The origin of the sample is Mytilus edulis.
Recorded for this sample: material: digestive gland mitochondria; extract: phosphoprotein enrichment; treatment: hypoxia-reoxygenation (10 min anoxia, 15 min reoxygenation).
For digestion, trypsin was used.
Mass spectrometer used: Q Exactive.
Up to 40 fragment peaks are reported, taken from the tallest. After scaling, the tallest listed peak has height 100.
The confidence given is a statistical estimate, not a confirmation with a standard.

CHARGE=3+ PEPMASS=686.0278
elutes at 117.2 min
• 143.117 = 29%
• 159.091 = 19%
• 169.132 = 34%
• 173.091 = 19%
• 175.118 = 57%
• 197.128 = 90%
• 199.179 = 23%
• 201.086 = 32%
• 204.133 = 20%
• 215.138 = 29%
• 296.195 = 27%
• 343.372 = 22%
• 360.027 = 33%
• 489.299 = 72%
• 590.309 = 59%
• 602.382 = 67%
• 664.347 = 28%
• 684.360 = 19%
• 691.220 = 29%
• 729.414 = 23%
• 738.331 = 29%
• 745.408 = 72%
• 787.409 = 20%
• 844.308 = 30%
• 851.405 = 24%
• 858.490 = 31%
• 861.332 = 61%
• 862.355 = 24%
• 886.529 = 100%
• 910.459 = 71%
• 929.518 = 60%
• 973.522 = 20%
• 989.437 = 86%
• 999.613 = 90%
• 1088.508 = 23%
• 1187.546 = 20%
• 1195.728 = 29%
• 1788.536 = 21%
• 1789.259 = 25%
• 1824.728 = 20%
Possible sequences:
1. GLC(cam)GAC(cam)NQPVIGQVITALGK (confidence 90%)
Elemental formula: C87H150N26O27S2 | Calculated monoisotopic mass: 2055.0605 Da | Error: +0.5 ppm | Intensity explained: 31% | Cleavages seen: 6 of 19 | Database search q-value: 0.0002 | Source protein: PXN (MEDL_15330, A0A8S3R120) | Protein positions: 187-206 | Taxon: Mytilus edulis
Assigned peaks: 204.133 -> y(2), 489.299 -> y(5), 602.382 -> y(6), 886.529 -> y(9), 999.613 -> y(10), 1195.728 -> y(12), 861.332 -> b(8), 844.308 -> b(8)-NH3, 143.117 -> a(2)